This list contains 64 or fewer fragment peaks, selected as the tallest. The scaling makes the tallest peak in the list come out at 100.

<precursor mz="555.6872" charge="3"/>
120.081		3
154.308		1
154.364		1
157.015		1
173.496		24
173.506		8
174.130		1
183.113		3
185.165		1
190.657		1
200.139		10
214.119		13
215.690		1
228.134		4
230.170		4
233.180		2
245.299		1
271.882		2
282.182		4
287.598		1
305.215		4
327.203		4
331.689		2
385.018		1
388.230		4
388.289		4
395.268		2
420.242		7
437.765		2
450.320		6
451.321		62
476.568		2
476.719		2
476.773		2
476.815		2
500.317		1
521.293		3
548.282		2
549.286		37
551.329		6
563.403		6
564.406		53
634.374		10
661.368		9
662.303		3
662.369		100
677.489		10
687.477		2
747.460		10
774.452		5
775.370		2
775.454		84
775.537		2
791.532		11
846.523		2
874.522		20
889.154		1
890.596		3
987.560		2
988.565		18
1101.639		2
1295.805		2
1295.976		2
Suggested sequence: [+304.2071]-DQ[+0.9840]LIVNLLK[+304.2071]
ID confidence: 0.99
Mods: a TMTpro tag on the N-terminus, deamidation on Q2 and a TMTpro tag on K9
Precursor error: +1.7 ppm
Explained intensity: 78%
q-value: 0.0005
Protein's organism: Mus musculus
Measured neutral mass: 1664.040 Da
Order not fixed by the main ion series: none
Annotated peaks: {"200.139": "internal NL-CO", "214.119": "internal VN", "228.134": "internal NL", "305.215": "whole tag", "327.203": "internal IVN", "420.242": "b1", "451.321": "y1", "521.293": "a2", "549.286": "b2", "564.406": "y2", "634.374": "a3", "662.369": "b3", "677.489": "y3", "747.460": "a4", "775.454": "b4", "791.532": "y4", "846.523": "a5", "874.522": "b5", "890.596": "y5", "988.565": "b6"}

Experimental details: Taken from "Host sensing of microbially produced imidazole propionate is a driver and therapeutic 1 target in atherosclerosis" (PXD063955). The specimen is from Mus musculus. Digested with trypsin. The measurements used Orbitrap Fusion as the mass spectrometer and HCD for fragmentation.